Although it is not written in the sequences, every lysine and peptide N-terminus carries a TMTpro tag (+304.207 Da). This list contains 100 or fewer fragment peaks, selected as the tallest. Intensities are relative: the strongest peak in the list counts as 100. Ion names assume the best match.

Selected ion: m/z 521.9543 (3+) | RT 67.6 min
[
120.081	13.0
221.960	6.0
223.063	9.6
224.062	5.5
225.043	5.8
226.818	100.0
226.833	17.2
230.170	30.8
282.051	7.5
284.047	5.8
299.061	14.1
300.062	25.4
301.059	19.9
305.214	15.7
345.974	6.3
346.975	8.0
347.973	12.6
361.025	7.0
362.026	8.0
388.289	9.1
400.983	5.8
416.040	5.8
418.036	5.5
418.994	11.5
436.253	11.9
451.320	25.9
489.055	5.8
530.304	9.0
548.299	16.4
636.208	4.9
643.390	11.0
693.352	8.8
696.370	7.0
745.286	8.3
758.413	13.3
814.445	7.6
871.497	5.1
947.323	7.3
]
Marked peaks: 305.214 whole tag | 758.413 y6 | 436.253 b1 | 643.390 y5 | 530.304 y4 | 693.352 b3 | 871.497 y7
First choice: MEQLDLNQIR
ID confidence: 90%
Formula: C60[13C]7H115N17[15N]2O21S; Monoisotopic mass: 1562.8411 Da; Precursor mass error: -0.0 ppm; Cleavages seen: 5 of 9; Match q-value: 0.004; From protein: Transcriptional regulator (lysR, Q6MP58); Precursor neutral mass: 1562.841 Da; Residues whose order the peaks leave open: E2-Q3, N7-R10

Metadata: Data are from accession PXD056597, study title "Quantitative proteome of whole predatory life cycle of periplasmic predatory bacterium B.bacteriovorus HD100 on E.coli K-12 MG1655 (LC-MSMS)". Organism of origin: Bdellovibrio bacteriovorus HD100. Sample conditions: strain: HD100 and K-12 MG1655; material: cell pellet; genotype: wild type; medium: Ca/HEPES buffer. The digest was prepared with trypsin. Run on Orbitrap Fusion Lumos.